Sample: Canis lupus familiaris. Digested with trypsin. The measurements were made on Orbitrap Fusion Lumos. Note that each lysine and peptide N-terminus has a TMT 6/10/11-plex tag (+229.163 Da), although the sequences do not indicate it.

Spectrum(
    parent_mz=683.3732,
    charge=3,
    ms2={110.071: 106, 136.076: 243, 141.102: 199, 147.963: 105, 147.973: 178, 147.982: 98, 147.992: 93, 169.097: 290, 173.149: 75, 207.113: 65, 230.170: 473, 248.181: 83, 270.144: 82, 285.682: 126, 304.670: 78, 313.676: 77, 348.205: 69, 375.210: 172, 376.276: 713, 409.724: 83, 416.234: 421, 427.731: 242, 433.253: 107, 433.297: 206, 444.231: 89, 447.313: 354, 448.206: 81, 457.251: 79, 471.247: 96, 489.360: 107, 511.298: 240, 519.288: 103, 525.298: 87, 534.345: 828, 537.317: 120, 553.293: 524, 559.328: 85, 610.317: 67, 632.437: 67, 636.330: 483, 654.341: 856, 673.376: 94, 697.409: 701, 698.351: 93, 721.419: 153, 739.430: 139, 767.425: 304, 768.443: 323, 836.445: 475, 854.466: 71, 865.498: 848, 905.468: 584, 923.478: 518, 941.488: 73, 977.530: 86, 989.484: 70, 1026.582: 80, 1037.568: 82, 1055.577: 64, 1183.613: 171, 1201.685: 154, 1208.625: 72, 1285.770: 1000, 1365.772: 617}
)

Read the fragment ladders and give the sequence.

Neutral mass 2047.098 Da (precursor m/z 683.3732, 3+).

The y-ion series, read from the C-terminus, with a start of 19.018 (water plus a proton):
y1 376.276: +357.258 = K(+229.16)
y2 447.313: +71.037 = A
y3 534.345: +87.032 = S
y4 697.409: +163.064 = Y
y5 768.443: +71.034 = A
y6 865.498: +97.055 = P
The gap from the last y ion to the whole peptide (MH+) is 1182.61, which corresponds to an open gap

Beginning at a proton (1.007), read the b ions from the N-terminus:
b(n) 416.234: +415.227 = a mass that would fit W, or A + D, or E + G, after taking off the terminal +229.16
b(n) 553.293: +137.059 = H
b(n) 654.341: +101.048 = T
b(n) 767.425: +113.084 = L/I
b(n) 941.488: +174.063 = a mass that would fit A + C, or S + S
b(n) 1183.613: +242.125 = a mass that would fit E + L/I

These singly charged ions give only part of the sequence: [gap 415.227]HTL[gap 174.063][gap 242.125]PAYSAK. L is written for L/I.

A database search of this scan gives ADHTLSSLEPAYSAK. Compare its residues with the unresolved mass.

415.227 Da is [TMT6plex]-AD, whose residues add up to 415.227.
174.063 Da is SS, whose residues add up to 174.064.
242.125 Da is LE, whose residues add up to 242.127.
Its calculated mass is 2047.099 Da, and the precursor gives 2047.098.

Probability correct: 99%
Identified fragments:
110.071  H immonium
136.076  Y immonium
141.102  internal-PA-CO
169.097  internal-PA
230.170  tag ion
375.210  b_5-H2O 2+
376.276  y_1
416.234  b_2
427.731  b_6 2+
433.253  y_6 2+
447.313  y_2
471.247  b_7 2+
525.298  a_3
534.345  y_3
553.293  b_3
636.330  b_4-H2O
654.341  b_4
697.409  y_4
739.430  a_5
767.425  b_5
768.443  y_5
836.445  b_6-H2O
865.498  y_6
923.478  b_7-H2O
941.488  b_7
1183.613  b_9